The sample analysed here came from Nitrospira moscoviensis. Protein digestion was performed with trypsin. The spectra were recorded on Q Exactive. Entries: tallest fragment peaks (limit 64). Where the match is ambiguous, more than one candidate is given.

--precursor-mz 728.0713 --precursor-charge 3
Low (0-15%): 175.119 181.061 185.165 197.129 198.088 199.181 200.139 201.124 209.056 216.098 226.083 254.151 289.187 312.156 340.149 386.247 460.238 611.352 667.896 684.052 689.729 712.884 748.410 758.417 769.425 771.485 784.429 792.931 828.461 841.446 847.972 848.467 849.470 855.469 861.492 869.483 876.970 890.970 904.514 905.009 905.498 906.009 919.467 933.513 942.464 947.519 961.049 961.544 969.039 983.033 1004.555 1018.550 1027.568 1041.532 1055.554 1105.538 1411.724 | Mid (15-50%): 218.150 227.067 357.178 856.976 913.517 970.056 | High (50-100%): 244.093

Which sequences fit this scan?
1. DQLIGTLRQEAADRNVIAAK | 99%

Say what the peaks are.
b2 at 244.093; y16^2 at 856.976; y17^2 at 913.517; b3 at 357.178; y18^2 at 970.056; y2 at 218.150; b2-17 at 227.067; b18^2 at 983.033; y3 at 289.187; b19^2 at 1018.550; b17^2 at 947.519; b2-18 at 226.083; y7 at 771.485; y16-17^2 at 848.467; y18-17^2 at 961.544; y17-17^2 at 905.009; a2 at 216.098; y16-18^2 at 847.972; y17-18^2 at 904.514; y13-17^2 at 712.884; y2-18 at 200.139; y8-17 at 869.483; b16^2 at 890.970; b3-17 at 340.149; y7^2 at 386.247; y18-18^2 at 961.049; y14-17^2 at 769.425; b13 at 1411.724; y2-17 at 201.124; y19^3 at 689.729; y15^2 at 828.461